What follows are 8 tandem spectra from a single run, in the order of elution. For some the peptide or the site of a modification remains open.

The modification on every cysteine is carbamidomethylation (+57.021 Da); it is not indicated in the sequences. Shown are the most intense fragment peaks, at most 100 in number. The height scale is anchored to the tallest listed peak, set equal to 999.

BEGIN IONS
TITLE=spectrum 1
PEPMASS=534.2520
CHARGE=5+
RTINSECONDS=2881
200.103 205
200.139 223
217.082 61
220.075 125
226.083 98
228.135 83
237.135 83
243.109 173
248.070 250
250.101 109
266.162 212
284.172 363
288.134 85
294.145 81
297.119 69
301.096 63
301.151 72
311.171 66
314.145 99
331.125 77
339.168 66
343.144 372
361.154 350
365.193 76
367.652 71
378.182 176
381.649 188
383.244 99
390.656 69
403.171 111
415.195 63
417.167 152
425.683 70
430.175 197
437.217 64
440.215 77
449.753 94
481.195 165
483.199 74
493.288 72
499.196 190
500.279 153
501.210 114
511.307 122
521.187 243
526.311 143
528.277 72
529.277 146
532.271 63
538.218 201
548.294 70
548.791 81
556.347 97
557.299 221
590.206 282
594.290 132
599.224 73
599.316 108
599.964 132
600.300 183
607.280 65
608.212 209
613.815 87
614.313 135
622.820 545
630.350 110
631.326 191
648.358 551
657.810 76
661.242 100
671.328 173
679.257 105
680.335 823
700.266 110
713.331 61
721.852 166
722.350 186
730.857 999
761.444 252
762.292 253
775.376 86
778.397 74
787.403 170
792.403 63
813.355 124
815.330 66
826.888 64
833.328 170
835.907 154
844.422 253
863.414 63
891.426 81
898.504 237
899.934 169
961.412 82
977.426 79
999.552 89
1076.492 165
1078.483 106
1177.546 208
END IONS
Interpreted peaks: internal AQ at 200.10, internal NL-CO at 200.14, internal TD at 217.08, a2 at 220.08, internal NL at 228.14, internal VH at 237.14, internal QN at 243.11, b2 at 248.07, y2-H2O at 266.16, y2 at 284.17, internal TAQ at 301.15, internal AQN at 314.15, b3-H2O at 343.14, b3 at 361.15, internal HQV at 365.19, y3 at 383.24, internal TAQN at 415.20, y7(2+) at 449.75, y4-H2O at 493.29, y8(2+) at 500.28, y4 at 511.31, b4 at 521.19, y9-H2O(2+) at 548.29, y9-NH3(2+) at 548.79, y9(2+) at 557.30, b5-H2O at 590.21, b5 at 608.21, y10-H2O(2+) at 613.82, y10-NH3(2+) at 614.31, y10(2+) at 622.82, y5-NH3 at 631.33, y5 at 648.36, b6-H2O at 661.24, y11-H2O(2+) at 671.33, b6 at 679.26, y11(2+) at 680.34, y12-H2O(2+) at 721.85, y12-NH3(2+) at 722.35, y12(2+) at 730.86, y6 at 761.44, b7-H2O at 762.29, y13-H2O(2+) at 778.40, y13(2+) at 787.40, b8-H2O at 833.33, y14-NH3(2+) at 835.91, y14(2+) at 844.42, y7 at 898.50, y15-NH3(2+) at 899.93, y8 at 999.55, b19(2+) at 1078.48
Best match: CSLCSATAQNLTDMNTHIHQVHK isolated at M+1 - very likely
PTMs: only the fixed ones
Intensity explained: 66%
Bonds covered: 18 of 22

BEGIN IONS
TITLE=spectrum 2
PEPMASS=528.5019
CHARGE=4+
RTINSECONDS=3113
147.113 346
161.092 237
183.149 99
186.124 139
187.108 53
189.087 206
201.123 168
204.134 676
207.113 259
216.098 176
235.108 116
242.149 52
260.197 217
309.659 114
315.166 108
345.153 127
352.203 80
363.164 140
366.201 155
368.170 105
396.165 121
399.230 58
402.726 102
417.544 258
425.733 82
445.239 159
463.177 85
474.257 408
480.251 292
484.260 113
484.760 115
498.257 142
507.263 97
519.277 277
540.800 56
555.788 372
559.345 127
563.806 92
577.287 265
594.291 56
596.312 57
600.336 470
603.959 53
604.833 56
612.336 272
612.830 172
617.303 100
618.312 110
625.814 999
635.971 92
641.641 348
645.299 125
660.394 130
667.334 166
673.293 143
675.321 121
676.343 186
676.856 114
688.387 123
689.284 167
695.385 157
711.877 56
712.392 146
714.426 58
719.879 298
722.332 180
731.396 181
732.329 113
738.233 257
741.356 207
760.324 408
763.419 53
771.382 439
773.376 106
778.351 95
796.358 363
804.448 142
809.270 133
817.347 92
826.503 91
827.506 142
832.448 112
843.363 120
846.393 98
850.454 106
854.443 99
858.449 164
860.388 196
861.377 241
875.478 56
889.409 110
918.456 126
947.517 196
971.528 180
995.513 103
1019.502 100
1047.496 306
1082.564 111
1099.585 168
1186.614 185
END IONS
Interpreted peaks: y1 at 147.11, a2 at 161.09, y2-H2O at 186.12, y2-NH3 at 187.11, b2 at 189.09, y2 at 204.13, y3-H2O at 315.17, y11(3+) at 417.54, y4 at 480.25, y10(2+) at 577.29, y11-NH3(2+) at 617.30, y11(2+) at 625.81, y17(3+) at 641.64, y12-H2O(2+) at 667.33, y18(3+) at 675.32, y12(2+) at 676.34, b6 at 689.28, a7 at 732.33, b7 at 760.32, b8-H2O at 843.36, b8 at 861.38
Best match: STNDRDATPLSRAMDFEGK - near certain
PTMs: none
Intensity explained: 32%
Bonds covered: 9 of 18

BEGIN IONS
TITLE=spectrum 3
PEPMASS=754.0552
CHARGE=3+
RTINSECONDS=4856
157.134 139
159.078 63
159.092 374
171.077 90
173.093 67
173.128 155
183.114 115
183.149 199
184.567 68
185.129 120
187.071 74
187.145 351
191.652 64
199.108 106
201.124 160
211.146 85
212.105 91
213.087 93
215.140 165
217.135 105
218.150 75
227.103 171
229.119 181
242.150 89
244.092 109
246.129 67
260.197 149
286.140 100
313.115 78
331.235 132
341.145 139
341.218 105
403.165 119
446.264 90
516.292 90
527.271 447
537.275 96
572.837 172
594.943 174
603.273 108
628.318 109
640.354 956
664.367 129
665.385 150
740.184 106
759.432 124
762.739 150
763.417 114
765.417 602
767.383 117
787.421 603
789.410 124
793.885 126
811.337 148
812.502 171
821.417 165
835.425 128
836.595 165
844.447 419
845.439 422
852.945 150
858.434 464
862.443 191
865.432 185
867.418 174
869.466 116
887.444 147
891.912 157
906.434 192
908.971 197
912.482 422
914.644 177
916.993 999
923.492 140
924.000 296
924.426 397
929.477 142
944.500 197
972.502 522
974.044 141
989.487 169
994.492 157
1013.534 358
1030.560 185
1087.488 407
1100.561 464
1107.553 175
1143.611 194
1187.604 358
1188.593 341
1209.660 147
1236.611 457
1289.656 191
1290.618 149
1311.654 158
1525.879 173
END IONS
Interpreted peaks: y2-NH3 at 201.12, y2 at 218.15, y3 at 331.24, y4 at 446.26, b5 at 527.27, b10(2+) at 537.28, b6 at 640.35, y6 at 664.37, a7 at 759.43, y7 at 765.42, b7 at 787.42, b8 at 844.45, y16-H2O(2+) at 858.43, y8 at 912.48, b9 at 972.50, y9 at 1013.53, y10 at 1100.56, y11 at 1187.60
Best match: [+43.0058]-NGRGVIFGQTSSTFTFADLAK - very likely
PTMs: carbamylation on the N-terminus
Intensity explained: 32%
Bonds covered: 14 of 20

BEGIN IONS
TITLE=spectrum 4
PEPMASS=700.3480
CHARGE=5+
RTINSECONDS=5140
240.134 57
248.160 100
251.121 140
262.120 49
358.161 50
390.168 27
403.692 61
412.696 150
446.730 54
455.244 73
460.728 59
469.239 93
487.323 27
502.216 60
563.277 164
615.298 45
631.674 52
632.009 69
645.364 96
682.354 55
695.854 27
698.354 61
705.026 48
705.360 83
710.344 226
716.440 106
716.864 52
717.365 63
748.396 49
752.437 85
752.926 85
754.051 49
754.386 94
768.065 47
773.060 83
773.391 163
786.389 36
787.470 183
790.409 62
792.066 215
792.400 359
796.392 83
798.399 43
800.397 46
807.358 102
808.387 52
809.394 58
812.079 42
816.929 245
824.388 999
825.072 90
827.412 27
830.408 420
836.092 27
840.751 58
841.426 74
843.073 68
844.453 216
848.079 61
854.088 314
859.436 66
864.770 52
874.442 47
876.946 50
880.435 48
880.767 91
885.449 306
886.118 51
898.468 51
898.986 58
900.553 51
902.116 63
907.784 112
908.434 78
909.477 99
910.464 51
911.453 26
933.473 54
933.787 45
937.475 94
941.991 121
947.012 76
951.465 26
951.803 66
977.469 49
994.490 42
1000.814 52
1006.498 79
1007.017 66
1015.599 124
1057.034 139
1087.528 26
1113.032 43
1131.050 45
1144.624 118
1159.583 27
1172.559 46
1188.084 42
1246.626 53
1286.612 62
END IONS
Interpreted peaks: y2 at 248.16, internal FN at 262.12, b6-H2O(2+) at 403.69, b6(2+) at 412.70, b7-NH3(2+) at 460.73, b7(2+) at 469.24, b4 at 563.28, a5 at 682.35, y18(3+) at 705.03, y18(3+) 13C at 705.36, b5 at 710.34, y12(2+) at 716.86, y12(2+) 13C at 717.37, y19(3+) at 754.05, y19(3+) 13C at 754.39, y20(3+) at 773.06, y20(3+) 13C at 773.39, y21(3+) at 792.07, y21(3+) 13C at 792.40, a6 at 796.39, b6-NH3 at 807.36, y14(2+) at 816.93, b6 at 824.39, y22(3+) at 830.41, y23(3+) at 854.09, y15-NH3(2+) at 876.95, y15(2+) at 885.45, a7 at 909.48, y16-NH3(2+) at 933.47, b7 at 937.48, y16(2+) at 941.99, y17(2+) at 1006.50, y18(2+) at 1057.03, y11 at 1246.63
Best match: QRFMFNIADGGFTELHSLWQNEERAATVTK isolated at M+1 - very likely
PTMs: none
Intensity explained: 56%
Bonds covered: 16 of 29

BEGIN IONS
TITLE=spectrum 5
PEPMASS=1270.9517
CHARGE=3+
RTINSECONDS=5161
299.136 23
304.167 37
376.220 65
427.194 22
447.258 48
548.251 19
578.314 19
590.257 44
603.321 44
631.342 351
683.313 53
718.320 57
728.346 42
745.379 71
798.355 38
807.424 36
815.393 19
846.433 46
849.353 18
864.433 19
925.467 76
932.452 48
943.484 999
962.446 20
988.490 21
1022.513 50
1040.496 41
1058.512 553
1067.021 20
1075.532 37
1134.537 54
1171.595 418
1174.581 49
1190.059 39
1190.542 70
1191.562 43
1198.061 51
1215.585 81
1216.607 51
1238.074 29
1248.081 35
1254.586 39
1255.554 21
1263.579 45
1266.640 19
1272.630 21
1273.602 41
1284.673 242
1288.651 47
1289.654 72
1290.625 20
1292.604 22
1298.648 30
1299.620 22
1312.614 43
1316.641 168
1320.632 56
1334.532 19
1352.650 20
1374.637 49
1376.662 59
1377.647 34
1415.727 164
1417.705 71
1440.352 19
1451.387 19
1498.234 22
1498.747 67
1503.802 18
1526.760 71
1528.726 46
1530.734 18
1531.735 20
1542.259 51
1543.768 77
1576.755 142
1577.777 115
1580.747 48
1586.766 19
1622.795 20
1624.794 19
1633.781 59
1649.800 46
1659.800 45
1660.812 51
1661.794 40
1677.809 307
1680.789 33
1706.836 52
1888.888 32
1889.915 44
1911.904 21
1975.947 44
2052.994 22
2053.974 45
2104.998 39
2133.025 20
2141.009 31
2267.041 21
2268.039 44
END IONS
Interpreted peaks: internal PNS at 299.14, b3 at 304.17, y4 at 376.22, internal PNSQ at 427.19, y5 at 447.26, b5-NH3 at 548.25, internal PNSQY at 590.26, y7 at 631.34, internal PNSQYQ at 718.32, b6 at 728.35, y8 at 745.38, b7-NH3 at 798.36, y9 at 846.43, y10-H2O at 925.47, y10 at 943.48, y11-H2O at 1040.50, y11 at 1058.51, y20(2+) at 1067.02, y12 at 1171.60, y22-H2O(2+) at 1190.06, y22-NH3(2+) at 1190.54, b20(2+) at 1198.06, b10 at 1215.59, b21-H2O(2+) at 1254.59, b21(2+) at 1263.58, y13 at 1284.67, a11 at 1288.65, a11 13C at 1289.65, b11-H2O at 1298.65, b11-NH3 at 1299.62, b11 at 1316.64, b23(2+) at 1376.66, y14 at 1415.73, y27(2+) at 1498.23, y27(2+) 13C at 1498.75, y15-NH3 at 1526.76, y15 at 1543.77, b13 at 1576.76, a14 at 1649.80, b14-H2O at 1659.80, b14-H2O 13C at 1660.81, b14 at 1677.81, y16 at 1706.84, b16 at 1888.89, b17 at 1975.95, y20 at 2133.03, b19 at 2267.04, b19 13C at 2268.04
Best match: FGVFNYSPFRTPYTPNSQYQMLLDPTNPSAGTAK isolated at M+1 - very likely
PTMs: none
Intensity explained: 74%
Bonds covered: 21 of 33

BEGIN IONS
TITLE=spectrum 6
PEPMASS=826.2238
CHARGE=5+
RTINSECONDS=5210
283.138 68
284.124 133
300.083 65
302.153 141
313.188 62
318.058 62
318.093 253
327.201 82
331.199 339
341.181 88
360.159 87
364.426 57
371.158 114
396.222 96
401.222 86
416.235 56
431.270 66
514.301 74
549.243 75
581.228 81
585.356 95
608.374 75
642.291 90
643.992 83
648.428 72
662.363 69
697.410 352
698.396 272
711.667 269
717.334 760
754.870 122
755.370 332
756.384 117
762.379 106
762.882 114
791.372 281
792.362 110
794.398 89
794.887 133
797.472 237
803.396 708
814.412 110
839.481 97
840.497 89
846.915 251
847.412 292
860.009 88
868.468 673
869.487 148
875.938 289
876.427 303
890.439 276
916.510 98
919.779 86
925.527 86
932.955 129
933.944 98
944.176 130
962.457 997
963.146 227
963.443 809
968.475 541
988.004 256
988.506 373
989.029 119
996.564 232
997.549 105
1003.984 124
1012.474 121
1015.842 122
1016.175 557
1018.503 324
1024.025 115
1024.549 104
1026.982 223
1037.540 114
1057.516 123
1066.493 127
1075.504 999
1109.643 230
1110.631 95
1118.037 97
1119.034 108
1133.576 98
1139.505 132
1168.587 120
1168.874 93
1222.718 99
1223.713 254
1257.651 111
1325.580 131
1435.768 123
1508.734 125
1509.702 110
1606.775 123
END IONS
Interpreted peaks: internal GPQ at 283.14, internal PEG at 284.12, internal LQA at 313.19, b3 at 360.16, internal PEGS at 371.16, internal GPQL at 396.22, b6 at 642.29, y6 at 697.41, y20(3+) at 717.33, y13(2+) at 754.87, b7 at 755.37, y14-H2O(2+) at 794.40, y14-NH3(2+) at 794.89, y14(2+) at 803.40, y15(2+) at 846.92, y15(2+) 13C at 847.41, b8 at 868.47, y16(2+) at 890.44, b17-NH3(2+) at 916.51, y17(2+) at 933.94, y18(2+) at 962.46, y19(2+) at 1026.98, y20-H2O(2+) at 1066.49, y20(2+) at 1075.50, y10 at 1133.58, y13 at 1508.73
Best match: MEVGPQLLLQAVRLQTAQPEGSSSPPMFSFSDHSRGLK isolated at M+1 - likely

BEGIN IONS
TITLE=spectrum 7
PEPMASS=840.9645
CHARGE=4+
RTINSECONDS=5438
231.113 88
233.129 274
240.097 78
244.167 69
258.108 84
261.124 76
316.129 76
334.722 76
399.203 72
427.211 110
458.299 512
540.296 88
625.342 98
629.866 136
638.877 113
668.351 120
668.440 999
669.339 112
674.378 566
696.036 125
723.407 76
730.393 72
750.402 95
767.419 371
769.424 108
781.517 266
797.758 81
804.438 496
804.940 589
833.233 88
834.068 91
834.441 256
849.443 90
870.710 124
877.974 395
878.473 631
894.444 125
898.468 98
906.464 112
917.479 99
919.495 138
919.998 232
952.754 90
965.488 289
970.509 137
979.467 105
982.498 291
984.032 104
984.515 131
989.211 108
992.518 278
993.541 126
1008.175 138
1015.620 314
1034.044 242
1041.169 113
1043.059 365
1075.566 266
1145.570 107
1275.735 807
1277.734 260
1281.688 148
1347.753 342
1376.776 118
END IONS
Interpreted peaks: internal PY-CO at 233.13, internal PY at 261.12, y6(2+) at 334.72, b4 at 427.21, y4 at 458.30, b5 at 540.30, y11-NH3(2+) at 629.87, b6 at 668.35, y6 at 668.44, b12(2+) at 674.38, b7-NH3 at 750.40, b7 at 767.42, y7 at 781.52, b14(2+) at 804.44, b14(2+) 13C at 804.94, b15(2+) at 877.97, b15(2+) 13C at 878.47, b16-H2O(2+) at 919.50, b16-NH3(2+) at 920.00, b17(2+) at 992.52, y9 at 1015.62, b18-H2O(2+) at 1034.04, b18(2+) at 1043.06, y11 at 1275.74, b12 at 1347.75, y12 at 1376.78
Best match: AFAHLQVPERVVPYFTQTPYSFLPLPTIK isolated at M+1 - very likely
PTMs: none
Intensity explained: 65%
Bonds covered: 13 of 28

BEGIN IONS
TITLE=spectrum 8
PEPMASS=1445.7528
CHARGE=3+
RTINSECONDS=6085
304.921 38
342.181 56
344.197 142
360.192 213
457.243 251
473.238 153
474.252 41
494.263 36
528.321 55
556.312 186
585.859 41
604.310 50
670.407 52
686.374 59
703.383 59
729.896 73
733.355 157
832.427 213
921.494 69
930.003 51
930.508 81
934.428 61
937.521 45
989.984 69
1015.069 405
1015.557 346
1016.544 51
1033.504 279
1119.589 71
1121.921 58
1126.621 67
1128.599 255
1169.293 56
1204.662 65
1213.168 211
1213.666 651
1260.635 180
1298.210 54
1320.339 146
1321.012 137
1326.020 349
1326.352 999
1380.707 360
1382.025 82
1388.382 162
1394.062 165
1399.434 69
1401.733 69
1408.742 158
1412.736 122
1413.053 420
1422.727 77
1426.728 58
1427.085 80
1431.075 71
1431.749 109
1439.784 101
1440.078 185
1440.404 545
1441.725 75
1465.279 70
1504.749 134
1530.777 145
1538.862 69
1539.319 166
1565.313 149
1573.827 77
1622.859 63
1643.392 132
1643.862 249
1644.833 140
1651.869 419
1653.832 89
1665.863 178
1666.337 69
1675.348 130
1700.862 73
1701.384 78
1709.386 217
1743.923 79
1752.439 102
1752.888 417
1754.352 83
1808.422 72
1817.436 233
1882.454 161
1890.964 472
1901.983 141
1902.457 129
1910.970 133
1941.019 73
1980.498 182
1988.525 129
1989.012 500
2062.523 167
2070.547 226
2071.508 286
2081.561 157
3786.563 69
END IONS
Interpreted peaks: b3-H2O at 342.18, internal PVF at 344.20, b3 at 360.19, b4 at 457.24, internal PVFE at 473.24, internal PEGIP at 494.26, a5 at 528.32, b5 at 556.31, internal PYPVF at 604.31, y5 at 670.41, y11(2+) at 686.37, b6 at 703.38, y12(2+) at 729.90, internal PYPVFE at 733.36, b7 at 832.43, y15-NH3(2+) at 921.49, y15(2+) at 930.00, y15(2+) 13C at 930.51, y17(2+) at 1015.07, b9 at 1033.50, y19-NH3(2+) at 1119.59, y21-NH3(2+) at 1204.66, y21(2+) at 1213.17, y34(3+) at 1326.02, y34(3+) 13C at 1326.35, y24(2+) at 1408.74, precursor-NH3(3+) at 1440.08, precursor-NH3(3+) 13C at 1440.40, y25(2+) at 1465.28, y28(2+) at 1651.87, b29-NH3(2+) at 1666.34, y14-H2O at 1743.92, y30(2+) at 1752.44, y31-NH3(2+) at 1808.42, y34(2+) at 1988.53, y34(2+) 13C at 1989.01
Best match: VPYPVFESNPEFLYVEGLPEGIPFRSPTWFGIPRLER - very likely
PTMs: none
Intensity explained: 42%
Bonds covered: 14 of 36

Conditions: The sample under study is from Homo sapiens. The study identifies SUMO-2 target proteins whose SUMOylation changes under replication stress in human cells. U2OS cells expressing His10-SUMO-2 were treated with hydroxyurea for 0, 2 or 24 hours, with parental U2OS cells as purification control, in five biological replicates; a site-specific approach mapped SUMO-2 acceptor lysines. The sample: strain: U2OS; treatment: untreated; time: 0 h; extract: His10-SUMO-2 conjugate purification (denaturing). Peptides were produced with trypsin as the protease. Spectra were acquired by HCD fragmentation.